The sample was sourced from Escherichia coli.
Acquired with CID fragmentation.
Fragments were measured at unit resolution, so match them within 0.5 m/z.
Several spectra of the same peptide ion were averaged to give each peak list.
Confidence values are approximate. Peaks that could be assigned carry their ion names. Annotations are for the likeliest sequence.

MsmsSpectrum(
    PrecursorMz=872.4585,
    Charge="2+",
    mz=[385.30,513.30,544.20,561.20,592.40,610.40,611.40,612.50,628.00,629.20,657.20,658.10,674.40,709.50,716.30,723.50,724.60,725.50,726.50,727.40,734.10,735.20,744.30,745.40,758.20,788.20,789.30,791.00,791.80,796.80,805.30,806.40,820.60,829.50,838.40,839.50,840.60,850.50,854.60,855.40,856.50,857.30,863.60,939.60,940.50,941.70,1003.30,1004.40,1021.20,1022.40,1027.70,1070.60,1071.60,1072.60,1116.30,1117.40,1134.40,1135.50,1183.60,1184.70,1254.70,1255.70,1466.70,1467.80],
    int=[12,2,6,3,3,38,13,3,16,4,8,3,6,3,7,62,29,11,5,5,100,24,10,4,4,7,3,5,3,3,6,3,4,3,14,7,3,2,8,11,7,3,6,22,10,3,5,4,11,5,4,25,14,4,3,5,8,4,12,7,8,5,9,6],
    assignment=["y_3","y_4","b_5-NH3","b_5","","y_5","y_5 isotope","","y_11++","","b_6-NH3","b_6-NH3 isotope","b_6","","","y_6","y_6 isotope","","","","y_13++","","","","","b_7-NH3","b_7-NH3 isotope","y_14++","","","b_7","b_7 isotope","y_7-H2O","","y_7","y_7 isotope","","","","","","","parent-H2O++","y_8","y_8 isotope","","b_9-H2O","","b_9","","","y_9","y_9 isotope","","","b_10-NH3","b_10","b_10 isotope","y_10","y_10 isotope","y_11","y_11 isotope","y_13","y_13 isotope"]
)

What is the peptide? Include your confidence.
YNPDALMTDLPKPLR - confident